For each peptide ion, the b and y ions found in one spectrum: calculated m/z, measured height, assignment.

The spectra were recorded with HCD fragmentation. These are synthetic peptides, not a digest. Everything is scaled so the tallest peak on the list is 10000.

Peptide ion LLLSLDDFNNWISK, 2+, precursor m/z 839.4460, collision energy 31
(1564.801,70) = y13
(1451.717,1512) = y12
(1338.632,3406) = y11
(1331.663,107) = b11
(1251.600,1564) = y10
(1145.584,96) = b10
(1138.516,3530) = y9
(1023.489,1641) = y8
(908.462,1447) = y7
(761.394,1209) = y6
(726.362,71) = y12^2
(647.351,1116) = y5
(626.304,71) = y10^2
(540.376,70) = b5
(533.308,1267) = y4
(427.292,955) = b4
(347.229,1313) = y3
(340.259,891) = b3
(234.145,3015) = y2
(227.175,10000) = b2
(147.113,792) = y1

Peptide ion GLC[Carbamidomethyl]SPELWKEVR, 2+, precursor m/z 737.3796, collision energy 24
(1303.646,1172) = y10
(1299.640,396) = b11
(1200.572,1915) = b10
(1143.616,4292) = y9
(1056.584,8828) = y8
(943.434,782) = b8
(830.488,1026) = y6
(757.355,756) = b7
(717.404,2107) = y5
(708.869,788) = y11^2
(652.327,10000) = y10^2
(572.311,2554) = y9^2
(531.325,1263) = y4
(528.795,2737) = y8^2
(418.175,927) = b4
(403.230,915) = y3
(331.143,2644) = b3
(274.187,3147) = y2
(175.119,951) = y1
(171.113,295) = b2

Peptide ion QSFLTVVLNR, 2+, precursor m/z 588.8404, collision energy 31
(1048.615,1110) = y9
(961.583,4421) = y8
(814.515,3923) = y7
(701.430,10000) = y6
(600.383,4824) = y5
(501.314,6675) = y4
(476.250,972) = b4
(402.246,2759) = y3
(363.166,2610) = b3
(289.162,1320) = y2
(216.098,2693) = b2
(175.119,1866) = y1

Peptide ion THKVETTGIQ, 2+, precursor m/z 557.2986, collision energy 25
(967.521,5337) = b9
(875.483,1770) = y8
(854.437,1812) = b8
(797.415,737) = b7
(747.388,205) = y7
(696.367,545) = b6
(648.320,157) = y6
(595.320,926) = b5
(519.277,521) = y5
(506.775,815) = y9^2
(484.264,2896) = b9^2
(466.277,825) = b4
(427.722,1064) = b8^2
(418.230,558) = y4
(399.211,66) = b7^2
(367.209,476) = b3
(348.687,28) = b6^2
(317.182,460) = y3
(260.160,1044) = y2
(239.114,2207) = b2
(147.076,10000) = y1

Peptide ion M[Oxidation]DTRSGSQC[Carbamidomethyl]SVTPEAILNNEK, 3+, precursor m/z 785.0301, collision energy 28
(1326.541,1993) = b12
(1227.658,420) = y11
(1225.494,1203) = b11
(1128.589,3535) = y10
(1126.425,675) = b10
(1039.393,734) = b9
(1027.542,10000) = y9
(930.489,1149) = y8
(925.425,833) = b17^2
(879.362,1525) = b8
(801.446,1749) = y7
(751.304,468) = b7
(730.409,1322) = y6
(664.272,1833) = b6
(663.774,3765) = b12^2
(617.325,2380) = y5
(613.250,612) = b11^2
(564.798,2142) = y10^2
(563.716,1340) = b10^2
(520.200,1263) = b9^2
(514.275,5752) = y9^2
(504.241,1252) = y4
(440.185,1152) = b8^2
(390.198,403) = y3
(263.070,331) = b2
(147.113,552) = y1